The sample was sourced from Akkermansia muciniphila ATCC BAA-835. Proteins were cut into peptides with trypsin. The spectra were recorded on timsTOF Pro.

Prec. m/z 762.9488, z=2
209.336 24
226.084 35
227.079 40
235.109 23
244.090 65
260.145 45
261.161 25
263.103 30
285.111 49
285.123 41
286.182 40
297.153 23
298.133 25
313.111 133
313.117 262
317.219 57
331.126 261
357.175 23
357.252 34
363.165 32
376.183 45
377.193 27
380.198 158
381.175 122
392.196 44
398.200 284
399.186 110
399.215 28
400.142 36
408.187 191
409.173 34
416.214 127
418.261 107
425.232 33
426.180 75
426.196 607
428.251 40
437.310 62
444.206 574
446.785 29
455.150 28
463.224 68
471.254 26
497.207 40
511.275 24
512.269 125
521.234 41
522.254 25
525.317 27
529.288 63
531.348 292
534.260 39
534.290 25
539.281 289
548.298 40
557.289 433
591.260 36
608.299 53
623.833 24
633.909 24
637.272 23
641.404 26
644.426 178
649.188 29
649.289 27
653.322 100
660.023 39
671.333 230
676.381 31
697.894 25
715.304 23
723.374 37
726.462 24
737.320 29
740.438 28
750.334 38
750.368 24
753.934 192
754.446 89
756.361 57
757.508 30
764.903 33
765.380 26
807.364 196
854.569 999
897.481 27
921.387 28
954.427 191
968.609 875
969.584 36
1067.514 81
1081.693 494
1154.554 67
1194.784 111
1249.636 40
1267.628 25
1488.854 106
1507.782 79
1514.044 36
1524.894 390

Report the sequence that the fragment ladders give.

Precursor record: m/z 762.9488 | charge 2+ | neutral mass 1523.883 Da.

y ladder from the C-terminus, baseline water + proton = 19.018:
y? 317.219: +298.201 = a gap, not read here
y? 418.261: +101.042 = T
y? 531.348: +113.087 = L/I
y? 644.426: +113.078 = L/I
y? 757.508: +113.082 = L/I
y? 854.569: +97.061 = P
y? 968.609: +114.040 = N
y? 1081.693: +113.084 = L/I
y? 1194.784: +113.091 = L/I
Intact peptide (MH+) less the final y ion: 330.11 = a gap, not read here

b ladder, read from the N-terminal end, beginning with a proton (1.007):
b2 244.090: +243.083 = a gap that may be D + Q, or E + N, or G + W (this step gives no order)
b3 331.126: +87.036 = S
b4 444.206: +113.080 = L/I
b5 557.289: +113.083 = L/I
b6 671.333: +114.044 = N

These steps get as far as [243.083]SLLNPLLLT[298.201], leaving the gaps open. Mass does not tell L from I, so L stands for either.

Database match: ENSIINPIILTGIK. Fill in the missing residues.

EN accounts for the 243.083 gap (calc. 243.086).
GIK accounts for the 298.201 gap (calc. 298.200).
Peptide mass: 1523.892 Da (calculated).

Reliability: very high
Assigned peaks: 226.084 -> b2-H2O, 244.090 -> b2, 313.117 -> b3-H2O, 317.219 -> y3, 331.126 -> b3, 416.214 -> a4, 418.261 -> y4, 426.196 -> b4-H2O, 428.251 -> int(NSII), 437.310 -> int(PIIL), 444.206 -> b4, 531.348 -> y5, 539.281 -> b5-H2O, 557.289 -> b5, 641.404 -> y12^2+, 644.426 -> y6, 653.322 -> b6-H2O, 671.333 -> b6, 750.368 -> b7-H2O, 753.934 -> p-H2O^2+, 754.446 -> p-NH3^2+, 757.508 -> y7, 854.569 -> y8, 968.609 -> y9, 1081.693 -> y10, 1194.784 -> y11, 1524.894 -> p